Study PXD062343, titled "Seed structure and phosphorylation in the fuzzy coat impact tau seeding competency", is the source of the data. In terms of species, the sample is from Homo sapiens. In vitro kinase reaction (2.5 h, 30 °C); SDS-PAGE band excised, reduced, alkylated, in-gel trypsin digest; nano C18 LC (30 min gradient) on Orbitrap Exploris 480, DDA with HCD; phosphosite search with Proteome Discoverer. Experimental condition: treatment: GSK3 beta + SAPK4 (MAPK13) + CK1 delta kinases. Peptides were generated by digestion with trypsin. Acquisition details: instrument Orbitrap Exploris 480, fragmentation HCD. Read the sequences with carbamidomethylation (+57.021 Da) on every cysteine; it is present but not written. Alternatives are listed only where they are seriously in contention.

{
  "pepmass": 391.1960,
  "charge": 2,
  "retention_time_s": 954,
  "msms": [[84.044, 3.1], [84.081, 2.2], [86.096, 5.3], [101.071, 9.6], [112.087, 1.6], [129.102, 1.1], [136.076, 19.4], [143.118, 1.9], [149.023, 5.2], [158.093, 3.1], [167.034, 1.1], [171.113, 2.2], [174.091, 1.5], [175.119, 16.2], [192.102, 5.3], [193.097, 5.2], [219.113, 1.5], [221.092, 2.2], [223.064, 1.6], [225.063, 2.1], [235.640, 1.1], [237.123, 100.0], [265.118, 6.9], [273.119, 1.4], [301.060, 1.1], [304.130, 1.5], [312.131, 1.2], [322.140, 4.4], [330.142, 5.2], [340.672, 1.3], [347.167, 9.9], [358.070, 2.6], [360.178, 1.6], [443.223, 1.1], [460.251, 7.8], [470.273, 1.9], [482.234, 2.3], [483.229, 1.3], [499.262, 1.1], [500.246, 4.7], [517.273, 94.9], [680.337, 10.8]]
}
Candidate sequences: {"TYGLGDR": 0.99}
Mods: none | Calculated mass: 780.3766 Da | Protein match: Microtubule-associated protein tau (MAPT, P10636) | Organism: Homo sapiens | Observed mass: 780.377 Da | Termini: one end was not made by the enzyme | Order taken from the database: G5-D6
Peaks accounted for: y1 at 175.12, y3 at 347.17, y4 at 460.25, y5 at 517.27, y6 at 680.34, y6++ at 340.67, b2 at 265.12, b3 at 322.14, y1-NH3 at 158.09, y2-NH3 at 273.12, y3-NH3 at 330.14, y4-NH3 at 443.22, y5-H2O at 499.26, y5-NH3 at 500.25, b3-H2O at 304.13, a2 at 237.12, internal GL-CO at 143.12, internal GL at 171.11, internal YG-CO at 193.10, internal YG at 221.09, imm(L/I) at 86.10, imm(R-NH3) at 112.09, imm(Y) at 136.08